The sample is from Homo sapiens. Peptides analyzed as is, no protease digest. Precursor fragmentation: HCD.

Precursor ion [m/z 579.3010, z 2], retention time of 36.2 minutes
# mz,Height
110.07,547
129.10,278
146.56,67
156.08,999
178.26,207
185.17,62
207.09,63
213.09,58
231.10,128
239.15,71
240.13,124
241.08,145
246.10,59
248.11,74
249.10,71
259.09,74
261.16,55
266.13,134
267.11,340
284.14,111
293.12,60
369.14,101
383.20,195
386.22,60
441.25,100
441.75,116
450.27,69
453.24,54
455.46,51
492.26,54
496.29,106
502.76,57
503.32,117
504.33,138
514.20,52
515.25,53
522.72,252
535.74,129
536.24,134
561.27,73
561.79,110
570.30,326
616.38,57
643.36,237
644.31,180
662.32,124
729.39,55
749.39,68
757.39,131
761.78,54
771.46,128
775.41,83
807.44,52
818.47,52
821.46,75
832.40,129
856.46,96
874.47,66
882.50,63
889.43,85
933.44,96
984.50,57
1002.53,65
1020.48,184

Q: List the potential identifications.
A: EEQKFIVQH
Match confidence: 0.99

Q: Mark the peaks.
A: 110.07 immonium H, 156.08 y1+, 231.10 a2+, 240.13 y4-NH3++, 241.08 b2-H2O+, 259.09 b2+, 261.16 int FI, 266.13 y2-H2O+, 267.11 y2-NH3+, 284.14 y2+, 369.14 b3-H2O+, 383.20 y3+, 386.22 y6++, 441.75 y7-NH3++, 496.29 y4+, 515.25 b4+, 570.30 precursor-H2O++, 643.36 y5+, 644.31 b5-H2O+, 662.32 b5+, 757.39 b6-H2O+, 771.46 y6+, 775.41 b6+, 856.46 b7-H2O+, 874.47 b7+, 882.50 y7-NH3+, 984.50 b8-H2O+, 1002.53 b8+